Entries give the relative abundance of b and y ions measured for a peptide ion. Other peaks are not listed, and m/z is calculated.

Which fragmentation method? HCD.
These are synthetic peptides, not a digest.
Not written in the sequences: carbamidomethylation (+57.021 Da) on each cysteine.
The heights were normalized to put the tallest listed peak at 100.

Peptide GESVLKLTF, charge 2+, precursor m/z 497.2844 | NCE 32
166.086 100 y1
187.071 95 b2
267.134 38 y2
274.103 30 b3
486.256 14 b5
508.313 41 y4
621.397 80 y5
720.465 14 y6
727.435 12 b7
807.497 37 y7

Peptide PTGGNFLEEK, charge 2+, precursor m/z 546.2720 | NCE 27
147.113 15 y1
199.108 60 b2
256.129 4 b3
276.155 27 y2
313.151 3 b4
390.200 1 y6^2
405.198 11 y3
427.194 4 b5
497.746 10 y9^2
518.282 10 y4
574.262 7 b6
665.350 6 y5
687.346 4 b7
779.393 4 y6
816.389 10 b8
836.415 8 y7
893.436 100 y8
945.431 4 b9
994.484 78 y9

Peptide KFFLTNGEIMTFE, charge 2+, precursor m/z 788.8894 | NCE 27
148.060 23 y1
276.171 4 b2
295.129 100 y2
396.177 22 y3
423.239 4 b3
469.243 4 b8^2
525.785 4 b9^2
527.217 12 y4
536.323 12 b4
591.305 2 b10^2
637.371 7 b5
640.301 2 y5
641.829 12 b11^2
715.363 2 b12^2
751.414 4 b6
808.435 2 b7
937.478 24 b8
940.408 1 y8
1041.456 1 y9
1050.562 37 b9
1181.602 27 b10
1282.650 23 b11
1429.718 1 b12

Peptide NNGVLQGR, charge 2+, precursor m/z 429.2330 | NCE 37
175.119 50 y1
229.093 40 b2
232.140 43 y2
360.199 54 y3
473.283 100 y4
572.352 18 y5
629.373 49 y6

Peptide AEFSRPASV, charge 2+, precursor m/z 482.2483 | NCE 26
118.086 17 y1
201.087 43 b2
205.118 9 y2
348.155 3 b3
373.208 9 y4
382.208 8 y7^2
423.709 5 b8^2
446.730 2 y8^2
529.309 7 y5
591.289 8 b5
616.341 28 y6
759.378 8 b7
763.410 100 y7
846.410 11 b8
892.452 4 y8

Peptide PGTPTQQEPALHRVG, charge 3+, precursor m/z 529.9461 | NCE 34
155.081 24 b2
175.108 1 y2
234.638 6 y4^2
256.129 21 b3
291.180 4 y5^2
326.698 2 y6^2
331.209 11 y3
353.182 1 b4
375.224 29 y7^2
439.746 1 y8^2
454.230 8 b5
468.268 29 y4
503.775 1 y9^2
567.804 2 y10^2
581.352 21 y5
618.328 4 y11^2
652.389 17 y6
666.855 16 y12^2
710.347 6 b7
717.378 2 y13^2
745.889 2 y14^2
749.442 100 y7
839.389 4 b8
878.484 12 y8
1006.543 8 y9
1134.601 2 y10
1235.649 2 y11

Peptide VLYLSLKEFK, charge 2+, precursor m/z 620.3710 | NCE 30
147.113 9 y1
213.160 55 b2
294.181 24 y2
376.221 27 y6^2
376.223 27 b3
423.224 8 y3
432.763 7 y7^2
489.307 3 b4
514.295 56 y8^2
551.319 10 y4
570.837 31 y9^2
576.339 3 b5
664.403 11 y5
689.423 1 b6
751.435 56 y6
864.519 51 y7
946.561 12 b8
1027.582 100 y8
1093.629 2 b9
1140.666 9 y9

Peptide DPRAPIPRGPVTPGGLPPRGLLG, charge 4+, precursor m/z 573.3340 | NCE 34
189.123 9 y2
269.143 1 b5^2
355.221 70 y7^2
359.229 1 y4
369.188 1 b3
411.763 1 y8^2
440.225 1 b4
452.258 2 b13^3
452.262 2 b8^2
471.265 1 b14^3
480.772 1 b9^2
490.272 2 b15^3
515.330 3 y5
517.311 7 y11^2
529.299 1 b10^2
567.835 1 y12^2
578.833 7 b11^2
612.383 28 y6
617.369 1 y13^2
629.357 19 b12^2
641.383 1 y20^3
650.362 1 b6
677.883 83 b13^2
701.404 5 b21^3
709.436 100 y7
734.905 31 b15^2
791.447 4 b16^2
879.541 2 y9
936.562 4 y10
1033.615 1 y11